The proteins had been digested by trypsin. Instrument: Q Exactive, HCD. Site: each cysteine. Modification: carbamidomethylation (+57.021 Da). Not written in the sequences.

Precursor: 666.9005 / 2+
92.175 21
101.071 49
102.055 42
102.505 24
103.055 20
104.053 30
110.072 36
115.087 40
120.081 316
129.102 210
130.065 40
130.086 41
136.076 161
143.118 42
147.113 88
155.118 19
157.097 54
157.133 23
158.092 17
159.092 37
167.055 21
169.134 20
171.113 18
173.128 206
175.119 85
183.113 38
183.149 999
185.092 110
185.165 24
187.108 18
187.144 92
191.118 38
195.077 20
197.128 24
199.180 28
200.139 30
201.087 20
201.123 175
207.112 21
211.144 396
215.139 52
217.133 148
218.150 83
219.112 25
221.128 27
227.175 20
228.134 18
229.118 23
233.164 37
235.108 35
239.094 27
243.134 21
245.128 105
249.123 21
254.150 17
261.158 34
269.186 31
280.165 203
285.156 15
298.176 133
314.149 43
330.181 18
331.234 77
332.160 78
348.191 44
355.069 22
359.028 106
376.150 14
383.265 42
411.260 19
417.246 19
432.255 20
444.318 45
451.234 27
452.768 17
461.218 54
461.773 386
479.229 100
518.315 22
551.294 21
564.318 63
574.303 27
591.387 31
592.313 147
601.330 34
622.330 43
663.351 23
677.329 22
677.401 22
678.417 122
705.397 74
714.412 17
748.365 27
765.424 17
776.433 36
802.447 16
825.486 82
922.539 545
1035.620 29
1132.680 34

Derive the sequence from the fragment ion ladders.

Taking the precursor at m/z 666.9005 with its charge of 2+, we get a neutral mass of 1331.786 Da.

y series, read from the C-terminus, starting from water plus a proton (19.018):
y1 147.113: +128.095 = K
y2 218.150: +71.037 = A
y3 331.234: +113.084 = L/I
y4 444.318: +113.084 = L/I
y5 591.387: +147.069 = F
y6 678.417: +87.030 = S
y7 825.486: +147.069 = F
y8 922.539: +97.053 = P
y9 1035.620: +113.081 = L/I
y10 1132.680: +97.060 = P
How far from the last y ion to MH+? 200.11 = a gap, perhaps L/I + S, or T + V

Here is the b series, read from the N-terminus and starting from a proton (1.007):
b2 201.123: +200.116 = a gap, perhaps L/I + S, or T + V
b3 298.176: +97.053 = P
b4 411.260: +113.084 = L/I

Partial sequence: [gap 200.116]PLPFSFLLAK. L = Leu or Ile.

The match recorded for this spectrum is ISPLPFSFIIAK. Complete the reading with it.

The gap of 200.116 is IS, calculated 200.116.
The peptide's calculated mass is 1331.785 Da.

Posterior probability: 0.99
Fragment annotation: Imm-F = 120.081, y1-H2O = 129.102, y1-NH3 = 130.086, y1 = 147.113, a2 = 173.128, b2-H2O = 183.113, y2-H2O = 200.139, b2 = 201.123, y2 = 218.150, b3-H2O = 280.165, b3 = 298.176, int. PFS-H2O = 314.149, int. SFI-H2O = 330.181, y3 = 331.234, int. PFS = 332.160, int. SFI = 348.191, a4 = 383.265, b4 = 411.260, y4 = 444.318, y8-H2O 2+ = 452.768, y8 2+ = 461.773, int. PFSF = 479.229, y9 2+ = 518.315, y5 = 591.387, int. PFSFI = 592.313, y6 = 678.417, int. PFSFII = 705.397, y7 = 825.486, y8 = 922.539, y9 = 1035.620, y10 = 1132.680